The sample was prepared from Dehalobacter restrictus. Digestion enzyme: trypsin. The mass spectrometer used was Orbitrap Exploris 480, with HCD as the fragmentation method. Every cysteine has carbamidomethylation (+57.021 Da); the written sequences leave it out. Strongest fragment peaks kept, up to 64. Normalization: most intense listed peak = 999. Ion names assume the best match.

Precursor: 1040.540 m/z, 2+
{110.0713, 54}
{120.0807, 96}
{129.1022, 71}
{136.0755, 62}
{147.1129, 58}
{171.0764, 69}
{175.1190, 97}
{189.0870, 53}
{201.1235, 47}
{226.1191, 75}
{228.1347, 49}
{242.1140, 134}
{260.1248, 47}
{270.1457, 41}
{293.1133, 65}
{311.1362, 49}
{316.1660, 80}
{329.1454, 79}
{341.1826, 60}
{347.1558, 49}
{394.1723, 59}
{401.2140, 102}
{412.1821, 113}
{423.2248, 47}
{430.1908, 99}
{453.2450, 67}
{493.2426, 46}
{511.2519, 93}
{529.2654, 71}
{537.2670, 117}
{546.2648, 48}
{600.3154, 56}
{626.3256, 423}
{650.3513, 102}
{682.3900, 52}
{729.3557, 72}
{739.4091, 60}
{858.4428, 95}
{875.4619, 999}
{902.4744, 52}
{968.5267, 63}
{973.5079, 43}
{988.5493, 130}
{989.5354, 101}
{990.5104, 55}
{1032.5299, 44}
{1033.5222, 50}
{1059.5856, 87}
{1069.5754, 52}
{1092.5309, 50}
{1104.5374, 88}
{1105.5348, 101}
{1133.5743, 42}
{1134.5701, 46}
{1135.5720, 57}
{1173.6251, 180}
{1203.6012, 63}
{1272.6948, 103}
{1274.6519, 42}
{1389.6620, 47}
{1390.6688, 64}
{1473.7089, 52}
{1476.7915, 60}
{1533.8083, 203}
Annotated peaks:
y1+ +K	147.11
y3+ +FE	423.22
y4+ +N	537.27
y5+ +L	650.35
y7+ +PQ	875.46
y8+ +L	988.55
y9+ +A	1059.59
y10+ +N	1173.63
y11+ +V	1272.69
y13+ +GF	1476.79
y14+ +G	1533.81
b2+ +TS	189.09
b3+ +A	260.12
b4+ +S	347.16
b12+	1092.53
y1-H2O+	129.10
y7-NH3+	858.44
y17-NH3++	902.47
b2-H2O+	171.08
b3-H2O+	242.11
b4-H2O+	329.15
b5-H2O+	430.19
b6-H2O+	529.27
int TV	201.12
int PQ	226.12
int LN	228.13
int PQLN	453.25
int PQLNF	600.32
int PQLNFE	729.36
F immonium	120.08
Interpretation: TSASTVGGFVNALPQLNFEK, high, 99%
Formula: C93H146N24O30
Intensity explained: 58%
Cleavages seen: 14 of 19
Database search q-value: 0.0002
Source protein: uroporphyrinogen-III C-methyltransferase (cobA, A0A857DLD4)
Measured neutral mass: 2079.065 Da
Residues whose order the peaks leave open: T1-S2, T5-V6, G8-F9, P14-Q15, F18-E19